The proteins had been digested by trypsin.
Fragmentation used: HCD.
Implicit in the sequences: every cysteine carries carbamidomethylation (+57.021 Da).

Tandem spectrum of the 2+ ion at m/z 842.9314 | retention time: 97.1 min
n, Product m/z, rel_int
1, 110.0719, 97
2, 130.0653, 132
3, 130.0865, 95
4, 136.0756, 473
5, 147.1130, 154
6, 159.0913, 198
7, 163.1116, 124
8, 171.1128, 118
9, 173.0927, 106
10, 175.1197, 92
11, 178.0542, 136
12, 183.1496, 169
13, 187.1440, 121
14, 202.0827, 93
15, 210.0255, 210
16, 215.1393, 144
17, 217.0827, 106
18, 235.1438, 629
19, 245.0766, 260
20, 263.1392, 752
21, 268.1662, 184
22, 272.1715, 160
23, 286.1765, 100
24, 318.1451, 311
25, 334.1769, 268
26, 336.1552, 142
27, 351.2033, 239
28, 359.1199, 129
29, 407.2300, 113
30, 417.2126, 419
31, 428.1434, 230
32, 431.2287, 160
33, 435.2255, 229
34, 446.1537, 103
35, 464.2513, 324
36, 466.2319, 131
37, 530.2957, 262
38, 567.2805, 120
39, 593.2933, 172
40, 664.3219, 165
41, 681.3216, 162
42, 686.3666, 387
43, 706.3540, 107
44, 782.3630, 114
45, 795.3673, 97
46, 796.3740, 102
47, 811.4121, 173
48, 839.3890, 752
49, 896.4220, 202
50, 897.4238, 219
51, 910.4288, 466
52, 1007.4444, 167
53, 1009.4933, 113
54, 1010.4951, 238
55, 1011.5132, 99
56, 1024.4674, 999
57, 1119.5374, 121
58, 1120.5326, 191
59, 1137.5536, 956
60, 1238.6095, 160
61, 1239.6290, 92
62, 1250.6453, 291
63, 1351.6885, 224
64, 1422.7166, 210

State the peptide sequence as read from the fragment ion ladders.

The precursor's neutral mass is 1683.848 Da, given m/z 842.9314 and charge 2+.

Reading the y ions from the C-terminus, with water plus a proton (19.018) as the start:
y1 147.1130: +128.0952 = K
y3 351.2033: +204.0903 = a gap that could be F + G
y4 466.2319: +115.0286 = D
y5 567.2805: +101.0486 = T
y6 681.3216: +114.0411 = N
y7 782.3630: +101.0414 = T
y8 839.3890: +57.0260 = G
y9 910.4288: +71.0398 = A
y10 1024.4674: +114.0386 = N
y11 1137.5536: +113.0862 = L/I
y12 1250.6453: +113.0917 = L/I
y13 1351.6885: +101.0432 = T
y14 1422.7166: +71.0281 = A
The whole peptide (MH+) lies 262.14 above the last y ion, matching a gap that could be V + Y

We read the b series from the N-terminus, starting from a proton (1.007):
b2 263.1392: +262.1319 = a gap that could be V + Y
b3 334.1769: +71.0377 = A
b4 435.2255: +101.0486 = T

Together the steps give <262.1319>ATLLNAGTNTD<204.0903>K, with each open stretch written as its mass. Any L could be I.

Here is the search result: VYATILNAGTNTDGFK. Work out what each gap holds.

- VY: calculated 262.132, observed 262.1319
- GF: calculated 204.090, observed 204.0903
Whole peptide: calculated 1683.847 Da, measured 1683.848.

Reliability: 99%
Ions assigned: y10 = 1024.4674, y11 = 1137.5536, b2 = 263.1392, y8 = 839.3890, a2 = 235.1438, Imm-Y = 136.0756, y9 = 910.4288, b4-H2O = 417.2126, internal YAT-H2O = 318.1451, y12 = 1250.6453, b3 = 334.1769, b5-H2O = 530.2957, y3 = 351.2033, b4 = 435.2255, y13 = 1351.6885, y14 = 1422.7166, y11-NH3 = 1120.5326, internal ATI-H2O = 268.1662, y10-NH3 = 1007.4444, y6 = 681.3216, y1 = 147.1130, internal TI = 215.1393, internal YAT = 336.1552, y4 = 466.2319, internal TI-CO = 187.1440, y11-H2O = 1119.5374, y5 = 567.2805, y7 = 782.3630, internal AT = 173.0927, internal TD = 217.0827, internal ATI = 286.1765, y1-NH3 = 130.0865
Likely co-fragmented peptide: DENSVELTMAEGPYK [z=2] - b2 = 245.0766, b3 = 359.1199, y3 = 407.2300, b4 = 446.1537, y4 = 464.2513, y5 = 593.2933, y7 = 795.3673, y8 = 896.4220